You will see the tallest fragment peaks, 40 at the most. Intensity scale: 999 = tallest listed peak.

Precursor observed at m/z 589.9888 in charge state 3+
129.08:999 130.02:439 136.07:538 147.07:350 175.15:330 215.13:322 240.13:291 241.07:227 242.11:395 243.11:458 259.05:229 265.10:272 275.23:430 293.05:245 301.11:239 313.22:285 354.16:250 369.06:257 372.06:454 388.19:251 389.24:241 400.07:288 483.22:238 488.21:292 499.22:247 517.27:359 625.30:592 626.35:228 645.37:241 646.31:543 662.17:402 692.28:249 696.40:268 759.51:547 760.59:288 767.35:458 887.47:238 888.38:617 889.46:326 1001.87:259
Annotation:
147.07  y1 +K
275.23  y2 +K
388.19  y3 +L
517.27  y4 +E
646.31  y5 +E
759.51  y6 +L
888.38  y7 +E
240.13  b2 +[-17.0265]-QK
625.30  b5 +QQE
313.22  b5²⁺
696.40  b6 +A
767.35  b7 +A
129.08  y1-H2O
499.22  y4-H2O
760.59  y6 M+1
889.46  y7 M+1
Peptide: [-17.0265]-QKQQEAALELEELKK
Estimated confidence: 0.99
Modifications: ammonia loss on the N-terminus | Theoretical neutral mass: 1766.9414 Da | Precursor mass error: +1.8 ppm | Neutral mass: 1766.945 Da | Order taken from the database: Q1-K2, Q3-E5

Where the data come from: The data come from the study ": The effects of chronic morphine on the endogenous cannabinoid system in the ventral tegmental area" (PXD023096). Source organism: Rattus norvegicus. Sample details: strain: Sprague Dawley; material: ventral tegmental area tissue; extract: RIPA lysate, SDS-PAGE in-gel trypsin digest. The peptides were measured on Orbitrap Fusion Lumos. MS2 resolution: low (0.5 m/z tolerance).